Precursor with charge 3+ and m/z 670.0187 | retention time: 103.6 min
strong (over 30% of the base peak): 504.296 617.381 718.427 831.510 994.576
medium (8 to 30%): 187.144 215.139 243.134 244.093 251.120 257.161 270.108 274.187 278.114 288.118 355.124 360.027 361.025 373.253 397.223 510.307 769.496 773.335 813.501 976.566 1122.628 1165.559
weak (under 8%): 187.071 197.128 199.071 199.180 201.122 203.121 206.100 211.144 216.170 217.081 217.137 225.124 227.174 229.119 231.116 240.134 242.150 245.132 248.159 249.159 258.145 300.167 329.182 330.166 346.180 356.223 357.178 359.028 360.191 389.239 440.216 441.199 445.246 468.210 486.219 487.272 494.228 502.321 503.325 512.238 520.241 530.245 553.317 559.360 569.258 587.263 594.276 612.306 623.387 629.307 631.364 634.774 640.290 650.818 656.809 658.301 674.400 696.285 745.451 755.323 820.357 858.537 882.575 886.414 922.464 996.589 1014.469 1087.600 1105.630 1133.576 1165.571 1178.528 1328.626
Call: ASELEGADLQYLTLMVVR, 99%
Mods: none
Formula: C88H146N22O29S
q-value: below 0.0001
Protein's organism: Priestia megaterium
Observed mass: 2007.034 Da
Order taken from the database: A1-E3, L4-E5, V17-R18
Peak labels: 718.43 y6 | 504.30 y4 | 994.58 y8 | 831.51 y7 | 617.38 y5 | 270.11 b3-H2O | 373.25 y3 | 243.13 int EL | 215.14 int LT | 274.19 y2 | 187.14 int LT-CO | 976.57 y8-H2O | 1122.63 y9 | 244.09 int GAD | 288.12 b3 | 813.50 y7-H2O | 257.16 y2-NH3 | 773.34 b8 | 357.18 int DLQ | 201.12 int DL-CO | 197.13 int LT-H2O | 1014.47 b10 | 199.07 int SE-H2O | 356.22 y3-NH3 | 569.26 b6-H2O | 346.18 int TLM | 330.17 int SEL | 242.15 int LQ | 229.12 int DL | 658.30 b7 | 225.12 int EL-H2O | 512.24 b5-H2O | 231.12 int MV | 217.08 int SE | 487.27 y4-NH3 | 245.13 int LM | 203.12 int MV-CO | 755.32 b8-H2O | 886.41 b9 | 445.25 int TLMV | 187.07 int EG | 530.25 b5 | 640.29 b7-H2O | 520.24 int DLQY | 217.14 int LM-CO | 587.26 b6

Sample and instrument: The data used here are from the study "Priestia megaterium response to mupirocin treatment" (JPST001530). Derived from Priestia megaterium NBRC 15308 = ATCC 14581. Proteomic analysis of Priestia megaterium cells on a Q Exactive mass spectrometer. The sample: strain: NBRC 15308 (ATCC 14581). Proteins were subjected to digestion with trypsin. Mass spectrometer used: Q Exactive.